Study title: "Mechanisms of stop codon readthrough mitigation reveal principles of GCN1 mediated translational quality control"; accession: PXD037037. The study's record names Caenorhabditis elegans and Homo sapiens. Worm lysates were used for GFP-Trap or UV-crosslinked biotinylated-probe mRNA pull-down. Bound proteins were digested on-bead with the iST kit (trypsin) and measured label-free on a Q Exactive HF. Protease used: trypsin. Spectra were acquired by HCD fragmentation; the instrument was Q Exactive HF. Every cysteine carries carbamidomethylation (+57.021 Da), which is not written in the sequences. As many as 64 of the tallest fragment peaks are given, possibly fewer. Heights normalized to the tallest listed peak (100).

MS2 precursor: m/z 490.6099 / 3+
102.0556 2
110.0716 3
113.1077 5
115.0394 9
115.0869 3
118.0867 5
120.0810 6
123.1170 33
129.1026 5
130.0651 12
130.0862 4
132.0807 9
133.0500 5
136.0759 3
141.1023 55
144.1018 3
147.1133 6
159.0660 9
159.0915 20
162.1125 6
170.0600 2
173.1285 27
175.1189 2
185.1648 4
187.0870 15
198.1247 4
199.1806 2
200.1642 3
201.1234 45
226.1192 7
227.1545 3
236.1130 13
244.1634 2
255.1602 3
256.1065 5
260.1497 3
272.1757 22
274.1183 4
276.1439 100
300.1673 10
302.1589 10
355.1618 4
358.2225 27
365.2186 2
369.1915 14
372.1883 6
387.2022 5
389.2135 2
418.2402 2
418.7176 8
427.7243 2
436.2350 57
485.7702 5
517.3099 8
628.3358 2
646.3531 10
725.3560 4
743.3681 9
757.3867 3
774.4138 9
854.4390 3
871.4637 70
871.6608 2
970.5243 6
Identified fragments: 147.1133 -> y1, 418.2402 -> y3, 517.3099 -> y4, 646.3531 -> y5, 774.4138 -> y6, 871.4637 -> y7, 436.2350 -> y7++, 970.5243 -> y8, 485.7702 -> y8++, 300.1673 -> b2, 387.2022 -> b3, 129.1026 -> y1-H2O, 130.0862 -> y1-NH3, 628.3358 -> y5-H2O, 757.3867 -> y6-NH3, 854.4390 -> y7-NH3, 427.7243 -> y7-NH3++, 369.1915 -> b3-H2O, 272.1757 -> a2, 355.1618 -> int PQE, 725.3560 -> int PQEVRD, 102.0556 -> E immonium, 159.0915 -> W immonium
Proposed sequence: LWSLVPQEVRDK [firm, 99%]
Formula: C67H108N18O19
Calculated monoisotopic mass: 1468.8038 Da
Precursor error: +2.8 ppm
Cleavages seen: 9 of 11
Protein: Large ribosomal subunit protein uL15 (rpl-27a, Q9BKU5)
Observed mass: 1468.808 Da
Order not shown by the fragments: L1-W2, R10-D11